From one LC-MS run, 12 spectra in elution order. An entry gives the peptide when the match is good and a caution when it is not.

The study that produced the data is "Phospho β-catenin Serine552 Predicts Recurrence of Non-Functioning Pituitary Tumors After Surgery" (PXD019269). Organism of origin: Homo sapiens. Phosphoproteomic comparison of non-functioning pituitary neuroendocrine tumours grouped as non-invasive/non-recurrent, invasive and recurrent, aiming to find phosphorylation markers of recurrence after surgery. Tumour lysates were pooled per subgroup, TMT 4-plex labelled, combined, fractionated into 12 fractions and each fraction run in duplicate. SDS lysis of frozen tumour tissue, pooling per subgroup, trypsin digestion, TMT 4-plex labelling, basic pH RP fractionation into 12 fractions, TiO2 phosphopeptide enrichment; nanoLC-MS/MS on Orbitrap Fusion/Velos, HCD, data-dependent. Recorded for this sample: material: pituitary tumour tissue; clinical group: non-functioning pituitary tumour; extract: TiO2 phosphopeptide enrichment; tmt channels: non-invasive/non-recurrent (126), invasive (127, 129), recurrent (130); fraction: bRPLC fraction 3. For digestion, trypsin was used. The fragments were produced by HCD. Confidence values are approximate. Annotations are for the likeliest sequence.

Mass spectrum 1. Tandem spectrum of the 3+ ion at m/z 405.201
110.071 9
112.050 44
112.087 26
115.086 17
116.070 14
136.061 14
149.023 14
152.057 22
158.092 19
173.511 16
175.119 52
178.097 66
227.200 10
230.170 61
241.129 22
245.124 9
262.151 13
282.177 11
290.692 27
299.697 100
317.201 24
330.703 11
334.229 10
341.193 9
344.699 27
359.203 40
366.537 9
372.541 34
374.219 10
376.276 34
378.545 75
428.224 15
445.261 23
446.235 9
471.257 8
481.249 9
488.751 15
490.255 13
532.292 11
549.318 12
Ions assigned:
mz,ion
112.087,imm. R-NH3
158.092,y(1)-NH3
175.119,y(1)
230.170,whole tag
245.124,y(2)-NH3
262.151,y(2)
317.201,b(1)
341.193,y(3)-H2O
344.699,b(4)^2
359.203,y(3)
372.541,precursor-H3PO4^3
428.224,y(4)-H3PO4
445.261,b(2)
471.257,b(7)-H3PO4^2
532.292,b(3)
Sequence: [+229.1629]-SQSRS[+79.9663]PSR
Estimated confidence: almost certain, 98%

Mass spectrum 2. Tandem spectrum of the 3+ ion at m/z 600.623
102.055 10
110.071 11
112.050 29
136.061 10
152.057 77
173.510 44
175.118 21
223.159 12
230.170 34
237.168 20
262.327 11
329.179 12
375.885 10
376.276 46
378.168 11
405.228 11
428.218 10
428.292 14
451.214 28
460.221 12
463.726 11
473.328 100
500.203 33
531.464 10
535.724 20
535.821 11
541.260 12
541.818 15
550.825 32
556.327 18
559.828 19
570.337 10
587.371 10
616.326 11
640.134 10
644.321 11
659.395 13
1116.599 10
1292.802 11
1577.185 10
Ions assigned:
mz,ion
102.055,imm. E
230.170,whole tag
237.168,y(2)^2
329.179,b(4)-H3PO4^2
376.276,y(1)
378.168,b(4)^2
451.214,b(6)-H3PO4^2
473.328,y(2)
500.203,b(6)^2
535.724,b(7)^2
659.395,y(4)
Sequence: [+229.1629]-RSS[+79.9663]DEDAAGEPK[+229.1629]
Estimated confidence: about even, 55%
Other possibilities: [+229.1629]-RS[+79.9663]SDEDAAGEPK[+229.1629] (about even, 45%)
Same sequence; the site is what is uncertain.

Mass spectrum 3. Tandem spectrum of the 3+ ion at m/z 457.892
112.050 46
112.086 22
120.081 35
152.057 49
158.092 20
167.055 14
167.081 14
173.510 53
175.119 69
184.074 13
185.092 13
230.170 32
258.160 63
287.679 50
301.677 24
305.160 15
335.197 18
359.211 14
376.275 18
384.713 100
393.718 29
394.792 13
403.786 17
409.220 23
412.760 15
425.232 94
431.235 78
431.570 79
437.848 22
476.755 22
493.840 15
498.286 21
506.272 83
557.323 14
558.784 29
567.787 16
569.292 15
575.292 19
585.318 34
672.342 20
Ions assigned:
mz,ion
112.086,imm. R-NH3
120.081,imm. F
158.092,y(1)-NH3
167.081,int. SP-H2O
175.119,y(1)
185.092,int. SP
230.170,whole tag
258.160,b(2)^2
301.677,b(3)^2
305.160,y(2)-NH3
359.211,b(1)
384.713,b(5)-H3PO4^2
409.220,y(3)
425.232,precursor-H3PO4^3
476.755,b(7)-H3PO4^2
498.286,b(2)-NH3
506.272,y(4)
575.292,y(5)-H3PO4
585.318,b(3)-NH3
672.342,y(6)-H3PO4
Sequence: [+229.1629]-ERSPS[+79.9663]PSFR
Estimated confidence: almost certain, 99%

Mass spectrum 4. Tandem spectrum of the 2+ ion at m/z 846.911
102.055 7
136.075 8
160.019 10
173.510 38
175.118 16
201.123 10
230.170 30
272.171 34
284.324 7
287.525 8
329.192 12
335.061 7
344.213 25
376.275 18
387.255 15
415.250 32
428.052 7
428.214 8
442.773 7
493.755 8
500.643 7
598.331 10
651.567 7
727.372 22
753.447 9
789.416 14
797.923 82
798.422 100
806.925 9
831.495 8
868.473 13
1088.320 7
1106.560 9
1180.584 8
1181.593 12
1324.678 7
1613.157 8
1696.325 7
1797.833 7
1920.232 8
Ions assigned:
mz,ion
102.055,imm. E
175.118,y(1)
201.123,int. SI
230.170,whole tag
272.171,y(2)
344.213,b(1)
387.255,a(2)
415.250,b(2)
598.331,y(6)-H3PO4
727.372,y(7)-H3PO4
753.447,b(6)
797.923,precursor-H3PO4^2
798.422,precursor-H3PO4^2 13C
868.473,b(7)
1180.584,y(12)-H3PO4
Sequence: [+229.1629]-NAPAAVDEGSIS[+79.9663]PR
Estimated confidence: more likely than not, 75%
Other possibilities: [+229.1629]-NAPAAVDEGS[+79.9663]ISPR (less likely, 20%)
Same sequence; the site is what is uncertain.

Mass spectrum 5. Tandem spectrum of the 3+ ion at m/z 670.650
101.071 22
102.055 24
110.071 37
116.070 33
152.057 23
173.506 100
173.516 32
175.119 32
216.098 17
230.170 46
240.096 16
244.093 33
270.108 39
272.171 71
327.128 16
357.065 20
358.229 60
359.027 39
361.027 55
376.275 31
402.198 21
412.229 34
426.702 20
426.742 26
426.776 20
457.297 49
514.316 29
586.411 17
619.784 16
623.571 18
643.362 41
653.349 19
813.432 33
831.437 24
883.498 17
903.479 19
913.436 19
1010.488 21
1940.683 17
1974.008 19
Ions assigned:
mz,ion
101.071,imm. Q
102.055,imm. E
175.119,y(1)
230.170,whole tag
270.108,int. PGD
272.171,y(2)
358.229,b(1)
412.229,y(4)-H3PO4
457.297,b(2)
514.316,b(3)
643.362,b(4)
813.432,b(6)-H2O
831.437,b(6)
913.436,y(9)-H3PO4
1010.488,y(10)-H3PO4
Sequence: [+229.1629]-QVGETSAPGDTLDGT[+79.9663]PR
Estimated confidence: highly likely, 95%

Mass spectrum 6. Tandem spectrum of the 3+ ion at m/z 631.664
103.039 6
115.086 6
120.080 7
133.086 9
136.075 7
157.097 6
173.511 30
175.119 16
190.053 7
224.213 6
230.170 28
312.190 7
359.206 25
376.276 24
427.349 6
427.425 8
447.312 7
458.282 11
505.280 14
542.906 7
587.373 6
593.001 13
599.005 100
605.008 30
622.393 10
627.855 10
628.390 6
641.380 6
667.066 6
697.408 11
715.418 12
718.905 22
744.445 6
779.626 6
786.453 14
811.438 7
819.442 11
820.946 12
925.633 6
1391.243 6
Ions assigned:
mz,ion
175.119,y(1)
230.170,whole tag
359.206,b(1)
458.282,b(2)
505.280,y(10)-H3PO4^2
599.005,precursor-H3PO4^3
627.855,b(11)^2
628.390,b(4)
697.408,b(5)-H2O
715.418,b(5)
718.905,b(13)-H3PO4^2
786.453,b(6)
Sequence: [+229.1629]-EVLGSAPSGARLS[+79.9663]PSR
Estimated confidence: more likely than not, 80%
Other possibilities: [+229.1629]-EVLGSAPSGARLSPS[+79.9663]R (less likely, 20%)
Same sequence; the site is what is uncertain.

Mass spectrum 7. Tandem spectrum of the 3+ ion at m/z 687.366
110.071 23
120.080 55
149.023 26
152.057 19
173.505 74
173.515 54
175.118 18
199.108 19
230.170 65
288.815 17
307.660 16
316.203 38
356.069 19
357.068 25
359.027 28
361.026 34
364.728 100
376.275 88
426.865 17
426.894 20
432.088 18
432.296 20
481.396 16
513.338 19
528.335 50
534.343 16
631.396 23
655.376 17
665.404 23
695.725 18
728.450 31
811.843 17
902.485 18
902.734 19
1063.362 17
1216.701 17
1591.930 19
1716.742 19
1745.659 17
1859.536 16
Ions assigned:
mz,ion
230.170,whole tag
316.203,y(4)^2
364.728,y(5)^2
376.275,y(1)
528.335,b(4)
534.343,y(3)
631.396,y(4)
728.450,y(5)
Sequence: [+229.1629]-AGAVPSS[+79.9663]PSTPAPPSAK[+229.1629]
Estimated confidence: more likely than not, 65%
Other possibilities: [+229.1629]-AGAVPS[+79.9663]SPSTPAPPSAK[+229.1629] (less likely, 15%); [+229.1629]-AGAVPSSPST[+79.9663]PAPPSAK[+229.1629] (less likely, 10%)
Same sequence; the site is what is uncertain.

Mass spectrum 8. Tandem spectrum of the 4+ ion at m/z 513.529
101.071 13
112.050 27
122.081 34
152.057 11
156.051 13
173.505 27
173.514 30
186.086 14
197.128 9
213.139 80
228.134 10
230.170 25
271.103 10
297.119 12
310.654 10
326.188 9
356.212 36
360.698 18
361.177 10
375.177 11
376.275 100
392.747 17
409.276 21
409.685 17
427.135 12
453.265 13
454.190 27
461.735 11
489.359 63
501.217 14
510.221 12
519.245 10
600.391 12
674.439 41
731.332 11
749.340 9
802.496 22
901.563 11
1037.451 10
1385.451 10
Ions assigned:
mz,ion
101.071,imm. Q
186.086,int. QG
228.134,int. NI
230.170,whole tag
356.212,b(2)-H3PO4
376.275,y(1)
453.265,b(3)-H3PO4
454.190,b(2)
489.359,y(2)
600.391,y(3)-NH3
674.439,y(4)
731.332,b(5)-H2O
749.340,b(5)
802.496,y(5)
901.563,y(6)
1037.451,b(8)
Sequence: [+229.1629]-GS[+79.9663]PPTSSNIVQGQIK[+229.1629]
Estimated confidence: almost certain, 99%

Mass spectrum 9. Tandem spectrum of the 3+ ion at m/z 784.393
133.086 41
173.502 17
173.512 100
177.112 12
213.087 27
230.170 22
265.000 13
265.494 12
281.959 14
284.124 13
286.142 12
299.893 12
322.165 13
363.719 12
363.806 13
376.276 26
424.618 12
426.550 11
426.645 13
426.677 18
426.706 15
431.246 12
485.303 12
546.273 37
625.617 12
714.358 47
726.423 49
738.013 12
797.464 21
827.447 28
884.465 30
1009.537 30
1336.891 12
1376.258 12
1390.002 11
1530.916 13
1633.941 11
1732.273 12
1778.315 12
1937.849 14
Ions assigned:
mz,ion
230.170,whole tag
284.124,int. DPA
286.142,int. GLD
363.719,y(7)^2
431.246,b(2)
546.273,b(3)
714.358,b(5)
726.423,y(7)
797.464,y(8)
827.447,b(6)
884.465,b(7)
1009.537,y(10)
Sequence: [+229.1629]-NSDPALGLDDDPDAPAAQLAR
Estimated confidence: highly likely, 90%

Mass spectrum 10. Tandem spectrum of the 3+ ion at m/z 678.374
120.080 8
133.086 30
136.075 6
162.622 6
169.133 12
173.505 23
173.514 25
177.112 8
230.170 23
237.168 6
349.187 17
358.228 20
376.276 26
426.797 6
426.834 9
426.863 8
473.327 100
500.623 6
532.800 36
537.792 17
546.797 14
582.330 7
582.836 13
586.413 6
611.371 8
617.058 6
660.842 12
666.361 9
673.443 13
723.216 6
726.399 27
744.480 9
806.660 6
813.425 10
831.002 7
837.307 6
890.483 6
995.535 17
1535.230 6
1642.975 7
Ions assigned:
mz,ion
230.170,whole tag
237.168,y(2)^2
358.228,b(1)
376.276,y(1)
473.327,y(2)
586.413,y(3)
611.371,b(4)
673.443,y(4)
726.399,b(5)
744.480,y(5)
813.425,b(6)
995.535,b(8)-H3PO4
Sequence: [+229.1629]-QPGVDSLS[+79.9663]PVASLPK[+229.1629]
Estimated confidence: almost certain, 98%

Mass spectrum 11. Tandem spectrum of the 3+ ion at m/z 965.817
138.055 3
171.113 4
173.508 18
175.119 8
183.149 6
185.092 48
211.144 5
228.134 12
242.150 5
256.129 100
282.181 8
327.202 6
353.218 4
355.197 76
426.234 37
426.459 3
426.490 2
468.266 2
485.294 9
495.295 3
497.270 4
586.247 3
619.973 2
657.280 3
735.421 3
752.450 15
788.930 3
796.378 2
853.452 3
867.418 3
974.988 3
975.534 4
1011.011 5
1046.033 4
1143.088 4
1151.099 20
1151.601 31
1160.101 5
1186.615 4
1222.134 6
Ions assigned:
mz,ion
171.113,int. AV
175.119,y(1)
183.149,int. PL-CO
185.092,b(2)
211.144,int. PL
228.134,a(3)
242.150,int. AAV
256.129,b(3)
282.181,int. APL
327.202,a(4)
353.218,int. AAPL
355.197,b(4)
426.234,b(5)
468.266,y(4)-NH3
485.294,y(4)
497.270,b(6)
735.421,y(7)-NH3
752.450,y(7)
788.930,y(17)-H3PO4^2
853.452,y(18)-H3PO4^2
974.988,y(21)-H3PO4^2
1046.033,y(23)-H3PO4^2
1151.099,y(25)-H3PO4^2
1151.601,y(25)-H3PO4^2 13C
1186.615,y(26)-H3PO4^2
1222.134,y(27)-H3PO4^2
Sequence: [+42.0106]-AAAVAAPLAAGGEEAAATTSVPGS[+79.9663]PGLPGRR
Estimated confidence: more likely than not, 80%
Other possibilities: [+42.0106]-AAAVAAPLAAGGEEAAATTS[+79.9663]VPGSPGLPGRR (less likely, 5%)
Same sequence; the site is what is uncertain.

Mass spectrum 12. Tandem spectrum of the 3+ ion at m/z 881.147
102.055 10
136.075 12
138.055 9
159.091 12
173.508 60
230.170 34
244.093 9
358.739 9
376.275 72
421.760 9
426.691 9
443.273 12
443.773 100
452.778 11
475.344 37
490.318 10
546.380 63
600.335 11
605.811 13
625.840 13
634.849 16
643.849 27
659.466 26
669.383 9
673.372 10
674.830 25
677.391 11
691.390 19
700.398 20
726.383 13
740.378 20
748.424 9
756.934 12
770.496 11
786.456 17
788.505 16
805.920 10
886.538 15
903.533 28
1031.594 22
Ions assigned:
mz,ion
102.055,imm. E
230.170,whole tag
244.093,int. QD
358.739,b(2)^2
376.275,y(1)
443.773,b(4)-H3PO4^2
475.344,y(2)
546.380,y(3)
600.335,b(7)-H3PO4^2
605.811,b(6)^2
643.849,b(8)-H3PO4^2
659.466,y(4)
700.398,b(9)-H3PO4^2
740.378,b(9)-H2O^2
756.934,b(10)-H3PO4^2
770.496,y(5)-H2O
788.505,y(5)
805.920,b(10)^2
886.538,b(4)-H3PO4
903.533,y(6)
1031.594,y(7)
Sequence: [+229.1629]-K[+229.1629]ETS[+79.9663]PESSLIQDEIAVK[+229.1629]
Estimated confidence: highly likely, 95%